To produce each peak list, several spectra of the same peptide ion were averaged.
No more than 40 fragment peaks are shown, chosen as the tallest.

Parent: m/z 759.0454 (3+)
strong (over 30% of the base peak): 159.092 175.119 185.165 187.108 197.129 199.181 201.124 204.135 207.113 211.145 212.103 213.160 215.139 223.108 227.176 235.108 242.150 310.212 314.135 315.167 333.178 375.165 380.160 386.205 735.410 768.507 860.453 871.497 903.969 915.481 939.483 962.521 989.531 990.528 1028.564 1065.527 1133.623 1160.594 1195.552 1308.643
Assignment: FSYASALNLLGLAQQDLDEGK plus a sodium ion in place of a proton (+21.982 Da), site not determined (strong, 90%)
Fragment matches: 187.108: y2-17, 204.135: y2, 207.113: a2, 235.108: b2, 242.150: int GLA, 315.167: y3-18, 333.178: y3, 380.160: b3-18, 386.205: int SALN, 860.453: y16^2+, 903.969: y17^2+, 939.483: y18^2+, 1195.552: y11, 1308.643: y12

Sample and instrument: This sample is of Escherichia coli origin. Tandem mass spectra were obtained by HCD.